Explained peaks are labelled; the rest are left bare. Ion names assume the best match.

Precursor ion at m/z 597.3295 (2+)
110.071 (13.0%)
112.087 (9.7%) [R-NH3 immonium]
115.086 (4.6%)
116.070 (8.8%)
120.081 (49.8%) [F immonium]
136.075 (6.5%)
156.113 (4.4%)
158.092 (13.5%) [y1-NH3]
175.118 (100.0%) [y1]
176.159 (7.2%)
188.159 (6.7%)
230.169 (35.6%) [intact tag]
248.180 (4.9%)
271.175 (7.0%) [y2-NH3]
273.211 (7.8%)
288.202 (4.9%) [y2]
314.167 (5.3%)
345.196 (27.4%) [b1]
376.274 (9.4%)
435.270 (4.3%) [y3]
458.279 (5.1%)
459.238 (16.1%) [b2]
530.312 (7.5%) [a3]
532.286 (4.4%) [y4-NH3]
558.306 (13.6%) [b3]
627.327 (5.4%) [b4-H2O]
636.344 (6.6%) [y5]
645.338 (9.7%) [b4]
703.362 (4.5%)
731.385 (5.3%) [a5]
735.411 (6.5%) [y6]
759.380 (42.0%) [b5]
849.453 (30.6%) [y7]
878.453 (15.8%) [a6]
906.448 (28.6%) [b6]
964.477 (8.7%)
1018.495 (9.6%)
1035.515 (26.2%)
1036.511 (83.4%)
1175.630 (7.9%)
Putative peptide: [TMT6plex]-DNVSNFIR (confidence 99%)
Chemical formula: C49[13C]4H85N14[15N]O16
Precursor mass error: +3.4 ppm
Intensity explained: 66%
Protein match: Uncharacterized protein (NEMVEDRAFT_v1g130738, A7ST60)
Taxon: Nematostella vectensis
Residues whose order the peaks leave open: none

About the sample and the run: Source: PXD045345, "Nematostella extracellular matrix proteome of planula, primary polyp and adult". Taxonomy: Nematostella vectensis. Sample conditions: material: decellularized mesoglea (extracellular matrix). The digestion used trypsin. Instrument = Q Exactive.